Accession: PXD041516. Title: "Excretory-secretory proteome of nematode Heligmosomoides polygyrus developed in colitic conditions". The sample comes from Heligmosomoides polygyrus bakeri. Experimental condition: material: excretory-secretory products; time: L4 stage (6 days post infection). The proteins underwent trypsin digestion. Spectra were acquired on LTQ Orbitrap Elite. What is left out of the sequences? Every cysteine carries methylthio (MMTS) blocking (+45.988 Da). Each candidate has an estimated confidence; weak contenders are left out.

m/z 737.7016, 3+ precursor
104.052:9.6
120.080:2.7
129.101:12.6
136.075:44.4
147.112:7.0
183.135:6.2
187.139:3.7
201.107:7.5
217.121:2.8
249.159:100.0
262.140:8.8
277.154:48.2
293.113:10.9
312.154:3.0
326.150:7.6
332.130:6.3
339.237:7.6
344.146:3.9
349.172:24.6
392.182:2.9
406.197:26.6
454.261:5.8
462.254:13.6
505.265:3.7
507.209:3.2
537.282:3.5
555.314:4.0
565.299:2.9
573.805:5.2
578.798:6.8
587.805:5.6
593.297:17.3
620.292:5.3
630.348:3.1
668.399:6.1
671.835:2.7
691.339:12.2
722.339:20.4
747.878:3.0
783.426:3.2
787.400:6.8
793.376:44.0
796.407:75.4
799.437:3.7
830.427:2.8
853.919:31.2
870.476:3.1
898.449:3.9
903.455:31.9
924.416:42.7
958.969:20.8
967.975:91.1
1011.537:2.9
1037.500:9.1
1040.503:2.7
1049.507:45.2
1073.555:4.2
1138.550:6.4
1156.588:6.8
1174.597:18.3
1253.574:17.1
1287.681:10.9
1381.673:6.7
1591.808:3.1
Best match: LYEVDPLKDTLMAEMLSDK, probability 0.99
Modified residues: none | Calculated mass: 2210.0851 Da | Precursor error: -0.9 ppm | Backbone bonds with an ion: 18 of 18 | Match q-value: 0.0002 | Organism: Heligmosomoides polygyrus | Observed mass: 2210.083 Da
Peak assignments:
  249.159 a2
  967.975 y17++
  796.407 y14++
  277.154 b2
  1049.507 y18++
  136.075 imm(Y)
  793.376 y7
  924.416 y8
  903.455 y16++
  853.919 y15++
  406.197 b3
  349.172 y3
  958.969 y17-H2O++
  722.339 y6
  1174.597 b10
  593.297 y5
  1253.574 y11
  462.254 y4
  129.101 y1-H2O
  691.339 y12++
  293.113 internal-YE
  1287.681 b11
  104.052 imm(M)
  1037.500 y9
  262.140 y2
  339.237 internal-PLK
  147.112 y1
  787.400 y14-H2O++
  578.798 b10-H2O++
  1156.588 b10-H2O
  1381.673 y12
  1138.550 y10
  332.130 internal-MAE
  668.399 internal-PLKDTL
  587.805 b10++
  620.292 b5
  1073.555 b9
  555.314 internal-PLKDT
  344.146 internal-EVD
  505.265 b4
  537.282 b9++
  507.209 internal-YEVD
  1591.808 y14
  312.154 internal-VDP
  747.878 y13++
  392.182 internal-YEV
  830.427 b7
  1040.503 y18-H2O++